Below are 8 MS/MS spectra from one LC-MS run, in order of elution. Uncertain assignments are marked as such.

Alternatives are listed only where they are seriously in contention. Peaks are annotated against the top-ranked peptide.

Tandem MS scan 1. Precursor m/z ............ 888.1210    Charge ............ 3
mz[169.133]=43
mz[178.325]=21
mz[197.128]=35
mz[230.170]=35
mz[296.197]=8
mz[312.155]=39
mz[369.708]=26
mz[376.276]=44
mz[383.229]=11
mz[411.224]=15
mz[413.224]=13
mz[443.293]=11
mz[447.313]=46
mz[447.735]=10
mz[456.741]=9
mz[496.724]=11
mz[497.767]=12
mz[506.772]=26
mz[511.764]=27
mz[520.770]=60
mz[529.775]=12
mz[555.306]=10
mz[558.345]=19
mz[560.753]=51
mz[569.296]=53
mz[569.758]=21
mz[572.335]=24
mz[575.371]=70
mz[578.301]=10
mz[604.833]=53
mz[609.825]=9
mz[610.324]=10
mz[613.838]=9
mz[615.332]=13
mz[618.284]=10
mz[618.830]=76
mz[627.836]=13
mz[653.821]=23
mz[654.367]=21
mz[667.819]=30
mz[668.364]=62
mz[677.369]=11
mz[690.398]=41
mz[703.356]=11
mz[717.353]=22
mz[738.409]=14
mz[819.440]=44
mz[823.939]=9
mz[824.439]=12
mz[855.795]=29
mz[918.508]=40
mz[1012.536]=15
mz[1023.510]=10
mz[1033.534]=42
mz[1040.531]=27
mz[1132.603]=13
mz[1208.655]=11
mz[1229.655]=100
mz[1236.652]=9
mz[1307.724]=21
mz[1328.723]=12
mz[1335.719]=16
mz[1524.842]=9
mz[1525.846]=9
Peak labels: 1229.655 [y9] | 618.830 [b10-H3PO4²⁺] | 575.371 [y3] | 668.364 [b11-H3PO4²⁺] | 520.770 [b8-H3PO4²⁺] | 569.296 [b9-H3PO4²⁺] | 560.753 [b8-H2O²⁺] | 447.313 [y2] | 376.276 [y1] | 819.440 [y5] | 169.133 [int. PV-CO] | 1033.534 [y7] | 690.398 [y4] | 918.508 [y6] | 312.155 [int. PVD] | 230.170 [whole tag] | 197.128 [int. PV] | 667.819 [b10²⁺] | 1040.531 [b8-H3PO4] | 369.708 [b5-H3PO4²⁺] | 572.335 [b3] | 717.353 [b11²⁺] | 569.758 [b8²⁺] | 558.345 [y3-NH3] | 1335.719 [b11-H3PO4] | 411.224 [int. VPVD] | 738.409 [b5-H3PO4] | 615.332 [y9²⁺] | 413.224 [b6-H3PO4²⁺] | 1132.603 [y8] | 824.439 [b14-H3PO4²⁺ iso1] | 1328.723 [y10] | 496.724 [b7-H2O²⁺] | 443.293 [b2] | 555.306 [b3-NH3] | 618.284 [b9²⁺] | 1525.846 [y12 iso1] | 823.939 [b14-H3PO4²⁺] | 456.741 [b7-H3PO4²⁺] | 1236.652 [b10-H3PO4] | 1524.842 [y12] | 296.197 [int. PVV]
Ranked matches:
1. (tmt)-GREPS(ph)SSQPVVPVDVEDQAK(tmt) | 95%
Calculated mass: 2661.3417 Da
Order not fixed by the main ion series: G1-R2, P4-Q8

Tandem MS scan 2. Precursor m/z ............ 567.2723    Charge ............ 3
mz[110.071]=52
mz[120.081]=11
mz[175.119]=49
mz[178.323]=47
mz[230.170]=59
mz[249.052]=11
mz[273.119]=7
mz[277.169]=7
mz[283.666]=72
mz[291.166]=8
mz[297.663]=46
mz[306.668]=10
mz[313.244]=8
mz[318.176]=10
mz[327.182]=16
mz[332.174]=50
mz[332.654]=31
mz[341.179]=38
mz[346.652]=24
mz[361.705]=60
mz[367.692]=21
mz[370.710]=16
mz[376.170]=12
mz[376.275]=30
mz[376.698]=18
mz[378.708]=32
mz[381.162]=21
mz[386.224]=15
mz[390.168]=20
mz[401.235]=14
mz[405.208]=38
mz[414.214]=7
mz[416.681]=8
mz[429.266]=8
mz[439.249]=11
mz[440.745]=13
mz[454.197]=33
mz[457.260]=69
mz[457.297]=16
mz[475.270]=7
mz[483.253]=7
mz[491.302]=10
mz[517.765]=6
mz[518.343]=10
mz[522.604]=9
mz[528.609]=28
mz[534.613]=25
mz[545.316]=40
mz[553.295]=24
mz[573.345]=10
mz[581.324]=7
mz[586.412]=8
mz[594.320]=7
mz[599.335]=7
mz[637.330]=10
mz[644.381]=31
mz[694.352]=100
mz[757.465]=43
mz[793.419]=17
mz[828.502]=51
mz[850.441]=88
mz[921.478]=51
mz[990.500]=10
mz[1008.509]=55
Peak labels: 694.352 [y6] | 850.441 [y8] | 457.260 [b3-H3PO4] | 230.170 [whole tag] | 1008.509 [y10] | 110.071 [immonium H] | 921.478 [y9] | 175.119 [y1] | 297.663 [b4-H3PO4²⁺] | 341.179 [b5-H3PO4²⁺] | 405.208 [b7-H3PO4²⁺] | 454.197 [b7²⁺] | 534.613 [prec-H3PO4³⁺] | 346.652 [b4²⁺] | 381.162 [b5-H2O²⁺] | 390.168 [b5²⁺] | 376.698 [b6-H3PO4²⁺] | 793.419 [y7] | 386.224 [b2-H3PO4] | 120.081 [immonium F] | 637.330 [y5] | 990.500 [y10-H2O] | 416.681 [b6-H2O²⁺] | 273.119 [y2-NH3] | 594.320 [b4-H3PO4] | 483.253 [b9-H3PO4²⁺]
Ranked matches:
1. (tmt)-S(ph)SAHSAGVGSIFDR | 70%
2. (tmt)-SS(ph)AHSAGVGSIFDR | 30%

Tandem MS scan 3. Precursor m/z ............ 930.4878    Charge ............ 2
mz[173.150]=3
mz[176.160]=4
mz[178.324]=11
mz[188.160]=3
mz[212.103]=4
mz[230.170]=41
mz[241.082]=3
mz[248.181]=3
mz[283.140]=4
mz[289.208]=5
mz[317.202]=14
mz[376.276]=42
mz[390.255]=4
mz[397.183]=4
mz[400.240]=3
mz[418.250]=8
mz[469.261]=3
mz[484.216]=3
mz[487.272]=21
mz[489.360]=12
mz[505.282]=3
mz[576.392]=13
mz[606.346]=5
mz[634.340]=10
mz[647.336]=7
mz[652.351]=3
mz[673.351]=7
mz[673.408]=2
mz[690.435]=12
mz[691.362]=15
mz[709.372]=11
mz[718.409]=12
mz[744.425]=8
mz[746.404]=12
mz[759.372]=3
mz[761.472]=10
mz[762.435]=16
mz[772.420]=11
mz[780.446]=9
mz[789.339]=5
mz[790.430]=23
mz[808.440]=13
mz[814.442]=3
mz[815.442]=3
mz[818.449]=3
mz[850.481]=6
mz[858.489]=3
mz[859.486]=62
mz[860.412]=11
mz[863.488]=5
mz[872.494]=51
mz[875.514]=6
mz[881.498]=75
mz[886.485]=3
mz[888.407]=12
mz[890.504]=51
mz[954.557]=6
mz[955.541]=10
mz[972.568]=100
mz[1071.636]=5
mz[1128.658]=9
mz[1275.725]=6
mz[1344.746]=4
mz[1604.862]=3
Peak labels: 972.568 [y7] | 881.498 [prec-H3PO4²⁺] | 376.276 [y1] | 230.170 [whole tag] | 790.430 [b6-H3PO4] | 487.272 [b3-H3PO4] | 691.362 [b5-H3PO4] | 317.202 [b1] | 576.392 [y3] | 888.407 [b6] | 690.435 [y4] | 489.360 [y2] | 860.412 [a6] | 634.340 [b4-H3PO4] | 761.472 [y5] | 955.541 [y7-NH3] | 1128.658 [y9] | 418.250 [b2] | 954.557 [y7-H2O] | 1275.725 [y10] | 875.514 [y6] | 789.339 [b5] | 289.208 [a1] | 1071.636 [y8] | 397.183 [int. PNAN] | 390.255 [a2] | 1344.746 [y11-H3PO4] | 212.103 [int. PN] | 283.140 [int. PNA] | 400.240 [b2-H2O] | 858.489 [y6-NH3] | 484.216 [int. PNANS] | 673.408 [y4-NH3]
Ranked matches:
1. (tmt)-STS(ph)FGVPNANSIK(tmt) | 99%
Calculated mass: 1858.9596 Da
Order not fixed by the main ion series: none

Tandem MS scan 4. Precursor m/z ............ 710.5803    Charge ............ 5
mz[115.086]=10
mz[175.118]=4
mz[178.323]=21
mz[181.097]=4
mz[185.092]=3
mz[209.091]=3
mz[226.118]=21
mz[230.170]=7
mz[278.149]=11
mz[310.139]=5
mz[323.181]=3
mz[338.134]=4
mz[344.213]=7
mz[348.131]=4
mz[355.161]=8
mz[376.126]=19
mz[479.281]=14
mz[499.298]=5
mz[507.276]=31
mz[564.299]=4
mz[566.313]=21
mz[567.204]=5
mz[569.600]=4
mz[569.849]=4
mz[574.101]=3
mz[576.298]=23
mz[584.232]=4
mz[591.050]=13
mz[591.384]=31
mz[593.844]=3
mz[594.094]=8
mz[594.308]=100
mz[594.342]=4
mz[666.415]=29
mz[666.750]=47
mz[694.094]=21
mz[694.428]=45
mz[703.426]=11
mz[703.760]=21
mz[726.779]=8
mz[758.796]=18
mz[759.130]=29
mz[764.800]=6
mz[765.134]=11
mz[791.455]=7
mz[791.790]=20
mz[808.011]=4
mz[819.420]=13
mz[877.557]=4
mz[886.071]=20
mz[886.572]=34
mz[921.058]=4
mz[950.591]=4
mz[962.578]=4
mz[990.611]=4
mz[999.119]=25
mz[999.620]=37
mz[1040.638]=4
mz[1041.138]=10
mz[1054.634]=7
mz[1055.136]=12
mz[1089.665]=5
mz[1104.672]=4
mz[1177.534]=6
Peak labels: 594.308 [b4] | 666.750 [y13³⁺ iso1] | 999.620 [y13²⁺ iso1] | 886.572 [y11²⁺ iso1] | 507.276 [b3] | 666.415 [y13³⁺] | 999.119 [y13²⁺] | 576.298 [b4-H2O] | 566.313 [a4] | 886.071 [y11²⁺] | 376.126 [int. PPT(ph)] | 479.281 [a3] | 591.050 [y11³⁺] | 819.420 [b6] | 1041.138 [y14-H3PO4²⁺ iso1] | 355.161 [int. PQE] | 230.170 [whole tag] | 791.455 [y16³⁺] | 344.213 [b2] | 1177.534 [b10] | 310.139 [int. DPP] | 499.298 [y4] | 175.118 [y1] | 1040.638 [y14-H3PO4²⁺] | 584.232 [int. PQEGGD] | 1104.672 [y7] | 950.591 [y12²⁺] | 877.557 [y11-NH3²⁺] | 990.611 [y13-NH3²⁺]
Ranked matches:
1. (tmt)-GGYSPQEGGDPPT(ph)PEPLK(tmt)VTFK(tmt)PQVR | 90%
Calculated mass: 3547.8685 Da
Order not fixed by the main ion series: G1-G2, P5-Q6, E7-D10, P11-T13, P16-V19, T20-K22, P23-V25

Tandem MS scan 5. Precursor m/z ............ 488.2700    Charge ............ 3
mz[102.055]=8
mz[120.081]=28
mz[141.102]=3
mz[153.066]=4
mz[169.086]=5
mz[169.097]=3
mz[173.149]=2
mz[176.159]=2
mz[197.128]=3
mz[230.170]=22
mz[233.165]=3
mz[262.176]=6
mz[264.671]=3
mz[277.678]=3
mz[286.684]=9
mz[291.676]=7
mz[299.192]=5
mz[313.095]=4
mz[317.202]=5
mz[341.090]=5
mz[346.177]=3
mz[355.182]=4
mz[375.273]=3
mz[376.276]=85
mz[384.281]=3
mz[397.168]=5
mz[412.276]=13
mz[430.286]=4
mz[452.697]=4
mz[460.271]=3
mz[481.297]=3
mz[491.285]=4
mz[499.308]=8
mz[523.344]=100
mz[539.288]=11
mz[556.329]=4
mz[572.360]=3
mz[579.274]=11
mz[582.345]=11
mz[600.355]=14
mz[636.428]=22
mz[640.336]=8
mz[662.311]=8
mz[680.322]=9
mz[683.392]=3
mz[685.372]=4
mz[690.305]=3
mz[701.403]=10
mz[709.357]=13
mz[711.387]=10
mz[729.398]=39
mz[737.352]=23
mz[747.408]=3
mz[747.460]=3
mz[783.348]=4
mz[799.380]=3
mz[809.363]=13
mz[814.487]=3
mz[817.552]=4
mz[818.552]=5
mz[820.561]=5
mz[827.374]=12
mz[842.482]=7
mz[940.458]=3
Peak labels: 523.344 [y2] | 376.276 [y1] | 729.398 [b5-H3PO4] | 120.081 [immonium F] | 636.428 [y3] | 230.170 [whole tag] | 600.355 [b4-H3PO4] | 809.363 [b5-H2O] | 412.276 [b2-H2O] | 827.374 [b5] | 579.274 [b3-H2O] | 680.322 [b4-H2O] | 499.308 [b3-H3PO4] | 102.055 [immonium E] | 842.482 [b6-H3PO4] | 262.176 [y2²⁺] | 317.202 [b1] | 430.286 [b2] | 747.460 [y4-H2O] | 799.380 [a5] | 940.458 [b6]
Ranked matches:
1. (tmt)-SLS(ph)TELFK(tmt) | 35%
2. (tmt)-SLS(ph)TEIFK(tmt) | 35%
3. (tmt)-S(ph)LSTELFK(tmt) | 25%

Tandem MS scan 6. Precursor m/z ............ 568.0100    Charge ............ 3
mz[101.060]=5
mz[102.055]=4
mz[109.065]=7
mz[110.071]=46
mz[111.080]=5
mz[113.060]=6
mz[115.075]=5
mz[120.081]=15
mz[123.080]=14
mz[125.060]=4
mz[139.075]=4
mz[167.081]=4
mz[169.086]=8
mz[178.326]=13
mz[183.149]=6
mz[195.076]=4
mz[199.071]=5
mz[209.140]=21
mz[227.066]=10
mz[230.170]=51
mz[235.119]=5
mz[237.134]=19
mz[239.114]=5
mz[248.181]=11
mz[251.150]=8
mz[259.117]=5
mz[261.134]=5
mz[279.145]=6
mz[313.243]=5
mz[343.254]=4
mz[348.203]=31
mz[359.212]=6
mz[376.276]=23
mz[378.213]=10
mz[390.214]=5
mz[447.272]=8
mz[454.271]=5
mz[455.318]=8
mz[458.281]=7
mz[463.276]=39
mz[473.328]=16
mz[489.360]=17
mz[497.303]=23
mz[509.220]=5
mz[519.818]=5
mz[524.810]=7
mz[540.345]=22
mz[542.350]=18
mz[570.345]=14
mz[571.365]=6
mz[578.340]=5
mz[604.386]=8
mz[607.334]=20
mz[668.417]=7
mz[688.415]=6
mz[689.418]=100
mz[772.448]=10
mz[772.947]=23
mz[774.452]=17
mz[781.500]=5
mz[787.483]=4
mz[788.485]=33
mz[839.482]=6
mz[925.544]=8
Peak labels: 230.170 [whole tag] | 376.276 [y1] | 607.334 [b8²⁺] | 489.360 [y2] | 604.386 [y3] | 359.212 [b1] | 839.482 [b5-NH3] | 571.365 [b3] | 102.055 [immonium E]
Ranked matches:
1. (tmt)-ELVERLEDLK(tmt) | 90%
Calculated mass: 1701.0078 Da
Order not fixed by the main ion series: L2-V3, E4-E7

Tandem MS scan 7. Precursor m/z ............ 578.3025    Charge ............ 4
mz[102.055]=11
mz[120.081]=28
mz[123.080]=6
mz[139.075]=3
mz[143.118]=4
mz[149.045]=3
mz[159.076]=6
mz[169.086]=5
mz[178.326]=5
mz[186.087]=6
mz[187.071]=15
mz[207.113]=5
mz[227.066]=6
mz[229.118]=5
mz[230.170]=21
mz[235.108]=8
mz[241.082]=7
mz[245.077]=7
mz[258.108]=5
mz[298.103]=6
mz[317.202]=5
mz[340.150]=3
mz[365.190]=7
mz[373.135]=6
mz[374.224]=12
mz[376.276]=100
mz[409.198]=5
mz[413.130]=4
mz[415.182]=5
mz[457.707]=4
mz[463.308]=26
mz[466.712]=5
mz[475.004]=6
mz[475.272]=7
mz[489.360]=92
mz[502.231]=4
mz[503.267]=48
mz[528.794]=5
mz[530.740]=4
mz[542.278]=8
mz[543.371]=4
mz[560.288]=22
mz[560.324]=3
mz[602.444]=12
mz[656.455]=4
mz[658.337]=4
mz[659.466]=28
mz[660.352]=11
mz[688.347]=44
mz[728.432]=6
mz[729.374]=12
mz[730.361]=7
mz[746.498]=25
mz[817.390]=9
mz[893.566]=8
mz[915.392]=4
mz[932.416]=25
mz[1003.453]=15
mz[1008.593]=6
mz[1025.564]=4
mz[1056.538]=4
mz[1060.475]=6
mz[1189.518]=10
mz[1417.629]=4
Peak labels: 376.276 [y1] | 489.360 [y2] | 503.267 [b3] | 688.347 [b5] | 659.466 [y4] | 120.081 [immonium F] | 746.498 [y5] | 932.416 [b7] | 560.288 [b4] | 230.170 [whole tag] | 187.071 [int. GE] | 1003.453 [b8] | 374.224 [b2] | 602.444 [y3] | 102.055 [immonium E] | 660.352 [a5] | 1189.518 [b10] | 817.390 [b6] | 893.566 [y6] | 542.278 [b4-H2O] | 235.108 [int. FS] | 475.272 [a3] | 245.077 [int. ED] | 1008.593 [y7] | 186.087 [int. GQ] | 1060.475 [b9] | 373.135 [int. QED] | 159.076 [int. GE-CO] | 227.066 [int. ED-H2O] | 258.108 [int. QE] | 207.113 [int. FS-CO] | 317.202 [b1] | 415.182 [int. GELD] | 229.118 [int. LD] | 915.392 [b7-NH3] | 1417.629 [b12]
Ranked matches:
1. (tmt)-SGEGQEDAGELDFSGLLK(tmt) | 99%
Calculated mass: 2309.1793 Da
Order not fixed by the main ion series: none

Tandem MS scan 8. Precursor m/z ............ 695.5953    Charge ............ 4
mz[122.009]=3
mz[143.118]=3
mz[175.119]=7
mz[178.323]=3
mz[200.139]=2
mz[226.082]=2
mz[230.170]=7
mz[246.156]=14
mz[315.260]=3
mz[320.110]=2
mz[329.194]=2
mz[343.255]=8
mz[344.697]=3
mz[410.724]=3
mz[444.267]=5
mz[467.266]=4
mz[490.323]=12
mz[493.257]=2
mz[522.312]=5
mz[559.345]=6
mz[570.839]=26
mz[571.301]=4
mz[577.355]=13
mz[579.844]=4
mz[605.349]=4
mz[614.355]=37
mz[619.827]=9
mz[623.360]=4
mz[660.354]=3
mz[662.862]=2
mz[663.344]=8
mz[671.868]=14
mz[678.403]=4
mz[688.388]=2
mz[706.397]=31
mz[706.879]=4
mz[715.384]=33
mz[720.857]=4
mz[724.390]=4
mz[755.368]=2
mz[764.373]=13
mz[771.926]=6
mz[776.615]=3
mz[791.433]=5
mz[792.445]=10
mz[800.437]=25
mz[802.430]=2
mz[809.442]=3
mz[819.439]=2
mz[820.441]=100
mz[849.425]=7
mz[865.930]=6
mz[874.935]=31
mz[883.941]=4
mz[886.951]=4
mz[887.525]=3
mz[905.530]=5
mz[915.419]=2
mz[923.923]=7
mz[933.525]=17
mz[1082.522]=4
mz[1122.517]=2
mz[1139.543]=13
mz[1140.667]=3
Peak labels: 820.441 [b5] | 614.355 [y10-H3PO4²⁺] | 715.384 [y12-H3PO4²⁺] | 874.935 [y15-H3PO4²⁺] | 706.397 [b4] | 570.839 [y9-H3PO4²⁺] | 800.437 [y14-H3PO4²⁺] | 933.525 [b6] | 671.868 [y11-H3PO4²⁺] | 246.156 [y2] | 1139.543 [b8] | 577.355 [b3] | 764.373 [y12²⁺] | 490.323 [b2] | 792.445 [a5] | 619.827 [y9²⁺] | 663.344 [y10²⁺] | 343.255 [b1] | 849.425 [y14²⁺] | 175.119 [y1] | 923.923 [y15²⁺] | 230.170 [whole tag] | 559.345 [b3-H2O] | 771.926 [y13-H3PO4²⁺] | 905.530 [a6] | 522.312 [y8-H3PO4²⁺] | 444.267 [y6-H3PO4²⁺] | 720.857 [y11²⁺] | 678.403 [a4] | 1082.522 [b7] | 571.301 [y8²⁺] | 887.525 [y6-H3PO4] | 315.260 [a1] | 1140.667 [y9-H3PO4] | 802.430 [b5-H2O] | 1122.517 [b8-NH3] | 493.257 [y6²⁺] | 329.194 [y3-H3PO4] | 915.419 [y15-NH3²⁺] | 688.388 [b4-H2O] | 320.110 [int. IC(mmts)G] | 755.368 [y12-H2O²⁺]
Ranked matches:
1. (tmt)-IFSENIC(mmts)GLSDSPGVSK(tmt)NT(ph)AR | 70%
2. (tmt)-IFSENIC(mmts)GLSDSPGVS(ph)K(tmt)NTAR | 30%

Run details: The material is from Mus musculus. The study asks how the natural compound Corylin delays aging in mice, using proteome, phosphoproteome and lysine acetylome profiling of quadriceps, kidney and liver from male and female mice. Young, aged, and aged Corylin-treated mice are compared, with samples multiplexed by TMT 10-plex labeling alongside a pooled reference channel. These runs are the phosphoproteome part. Sample details: strain: C57BL/6J; material: quadriceps muscle; extract: TiO2 phosphopeptide enrichment (acetyl-lysine flow-through); sex: male; mixed groups: young, aged, aged + Corylin, pooled reference. Enzyme: trypsin. The data come from Orbitrap Fusion Lumos.